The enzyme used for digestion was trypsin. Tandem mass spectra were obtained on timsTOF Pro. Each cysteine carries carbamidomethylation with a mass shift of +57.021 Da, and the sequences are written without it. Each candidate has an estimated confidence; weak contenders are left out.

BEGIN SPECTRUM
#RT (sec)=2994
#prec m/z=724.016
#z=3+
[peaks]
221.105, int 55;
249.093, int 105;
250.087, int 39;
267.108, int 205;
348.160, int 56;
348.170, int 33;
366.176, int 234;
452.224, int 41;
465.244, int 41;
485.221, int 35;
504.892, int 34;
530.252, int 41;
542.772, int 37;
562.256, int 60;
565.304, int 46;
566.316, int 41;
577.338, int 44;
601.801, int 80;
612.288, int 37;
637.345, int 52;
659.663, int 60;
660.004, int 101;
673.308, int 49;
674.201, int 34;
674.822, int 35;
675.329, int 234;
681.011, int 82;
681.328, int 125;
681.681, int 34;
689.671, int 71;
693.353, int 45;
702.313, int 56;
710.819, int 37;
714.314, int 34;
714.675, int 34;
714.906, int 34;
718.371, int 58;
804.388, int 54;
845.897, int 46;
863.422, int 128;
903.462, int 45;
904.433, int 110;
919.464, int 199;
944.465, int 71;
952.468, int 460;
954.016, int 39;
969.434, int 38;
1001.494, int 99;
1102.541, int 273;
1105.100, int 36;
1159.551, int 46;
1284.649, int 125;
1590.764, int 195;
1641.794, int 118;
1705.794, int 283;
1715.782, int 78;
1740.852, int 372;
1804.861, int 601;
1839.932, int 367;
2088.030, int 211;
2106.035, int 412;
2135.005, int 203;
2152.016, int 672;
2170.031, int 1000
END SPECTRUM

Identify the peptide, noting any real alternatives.
EHVVDLEM(+15.99)VTHNNALNYR
Certainty: high, 99%

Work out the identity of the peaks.
2170.031 is parent+, 1804.861 is y(15)+, 952.468 is y(16)++, 1740.852 is y(15)-CH4SO+, 1839.932 is y(16)-CH4SO+, 1705.794 is y(14)+, 1102.541 is y(9)+, 366.176 is b(3)+, 267.108 is b(2)+, 1590.764 is y(13)+, 1284.649 is y(11)-CH4SO+, 1641.794 is y(14)-CH4SO+, 1001.494 is y(8)+, 562.256 is b(5)-H2O+, 702.313 is b(12)-NH3++, 348.160 is internal M(+15.99)VT, 804.388 is b(7)-H2O+, 565.304 is y(4)+, 693.353 is b(6)+, 465.244 is b(4)+, 452.224 is y(3)+, 969.434 is b(8)+, 542.772 is y(9)-H2O++, 674.822 is y(11)++, 485.221 is b(8)++, 348.170 is b(3)-H2O+

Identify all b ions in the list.
b2, b3, b4, b6 and b8.

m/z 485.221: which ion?
What appears at m/z 485.221 is b(8)++, namely the first 8 residues (EHVVDLEM), charge 2+.

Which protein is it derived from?
EGF-like domain-containing protein (A0A8C7SNR4, Oncorhynchus mykiss), residues 402 to 419 (not unique: other genes encoding it, 3).

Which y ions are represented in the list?
y3, y4, y8, y9, y11, y13, y14, y15 and y16.